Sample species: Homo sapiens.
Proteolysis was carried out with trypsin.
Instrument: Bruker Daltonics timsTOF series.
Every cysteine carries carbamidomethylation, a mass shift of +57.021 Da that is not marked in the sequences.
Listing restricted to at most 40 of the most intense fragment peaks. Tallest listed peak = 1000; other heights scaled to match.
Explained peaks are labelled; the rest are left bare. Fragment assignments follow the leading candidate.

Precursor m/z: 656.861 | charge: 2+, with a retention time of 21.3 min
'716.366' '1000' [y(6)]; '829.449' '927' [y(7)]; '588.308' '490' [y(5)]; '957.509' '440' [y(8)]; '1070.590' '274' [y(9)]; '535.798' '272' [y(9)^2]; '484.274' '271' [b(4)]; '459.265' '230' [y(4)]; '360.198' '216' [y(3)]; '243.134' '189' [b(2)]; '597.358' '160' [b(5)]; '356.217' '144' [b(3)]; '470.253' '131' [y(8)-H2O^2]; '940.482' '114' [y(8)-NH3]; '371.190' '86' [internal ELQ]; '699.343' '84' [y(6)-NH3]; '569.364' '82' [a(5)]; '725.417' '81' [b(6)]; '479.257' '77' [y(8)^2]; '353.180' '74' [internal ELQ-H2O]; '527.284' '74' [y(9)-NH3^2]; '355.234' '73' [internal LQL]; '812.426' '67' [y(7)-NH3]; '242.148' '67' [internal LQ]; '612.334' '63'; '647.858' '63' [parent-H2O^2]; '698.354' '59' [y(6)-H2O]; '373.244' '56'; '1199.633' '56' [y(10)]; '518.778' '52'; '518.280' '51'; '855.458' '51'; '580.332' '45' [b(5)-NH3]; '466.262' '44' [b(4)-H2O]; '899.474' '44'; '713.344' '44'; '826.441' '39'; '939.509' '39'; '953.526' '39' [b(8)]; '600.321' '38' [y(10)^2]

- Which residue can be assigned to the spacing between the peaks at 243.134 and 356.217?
  With a residue mass of 113.084, leucine or isoleucine (L/I) matches the gap of 113.083.

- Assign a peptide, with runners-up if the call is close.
  LELQLQEVQGR
Certainty: secure
Other contenders: none

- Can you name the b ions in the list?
  b2, b3, b4, b5, b6 and b8.

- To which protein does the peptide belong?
  Myosin-14 (MYH14, Q7Z406), residues 1274 to 1284.

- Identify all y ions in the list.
  y3, y4, y5, y6, y7, y8, y9 and y10.

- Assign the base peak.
  The identity of the m/z 716.366 peak is y(6): the last 6 residues (QEVQGR), charge 1+.